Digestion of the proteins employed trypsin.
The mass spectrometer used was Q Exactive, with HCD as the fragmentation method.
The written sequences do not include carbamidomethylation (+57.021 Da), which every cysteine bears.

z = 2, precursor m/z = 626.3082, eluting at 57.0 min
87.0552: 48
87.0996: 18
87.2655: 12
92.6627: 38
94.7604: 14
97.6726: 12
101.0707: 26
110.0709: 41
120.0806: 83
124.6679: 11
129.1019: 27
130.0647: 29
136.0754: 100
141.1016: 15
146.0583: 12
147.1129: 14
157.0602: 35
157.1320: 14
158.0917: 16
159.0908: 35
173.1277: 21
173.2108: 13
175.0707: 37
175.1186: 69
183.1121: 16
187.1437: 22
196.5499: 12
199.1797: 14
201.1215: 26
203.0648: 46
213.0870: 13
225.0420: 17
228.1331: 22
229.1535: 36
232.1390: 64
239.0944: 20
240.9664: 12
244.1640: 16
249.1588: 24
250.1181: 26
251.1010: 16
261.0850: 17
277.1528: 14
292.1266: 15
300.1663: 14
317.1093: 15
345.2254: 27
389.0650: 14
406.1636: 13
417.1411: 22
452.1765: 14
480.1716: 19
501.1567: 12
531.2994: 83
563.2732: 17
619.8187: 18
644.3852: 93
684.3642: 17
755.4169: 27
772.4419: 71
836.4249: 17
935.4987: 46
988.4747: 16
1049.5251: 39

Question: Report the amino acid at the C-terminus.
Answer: R (arginine).

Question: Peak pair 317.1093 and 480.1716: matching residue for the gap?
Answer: The distance between the peaks is 163.0623, which fits the residue mass of tyrosine (Y), 163.0633.

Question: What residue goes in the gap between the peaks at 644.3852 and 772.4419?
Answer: With a residue mass of 128.0586, glutamine (Q) matches the gap of 128.0567.

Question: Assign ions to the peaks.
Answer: {"175.12": "y(1)+", "232.14": "y(2)+", "345.23": "y(3)+", "531.30": "y(4)+", "644.39": "y(5)+", "772.44": "y(6)+", "935.50": "y(7)+", "203.06": "b(2)+", "317.11": "b(3)+", "480.17": "b(4)+", "158.09": "y(1)-NH3+", "755.42": "y(6)-NH3+", "175.07": "a(2)+", "452.18": "a(4)+", "292.13": "int. YQ", "87.06": "imm(N)", "101.07": "imm(Q)", "136.08": "imm(Y)", "159.09": "imm(W)"}

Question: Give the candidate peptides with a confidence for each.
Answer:
1. SDNYQLWLGR [confident]

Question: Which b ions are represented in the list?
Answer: b2, b3 and b4.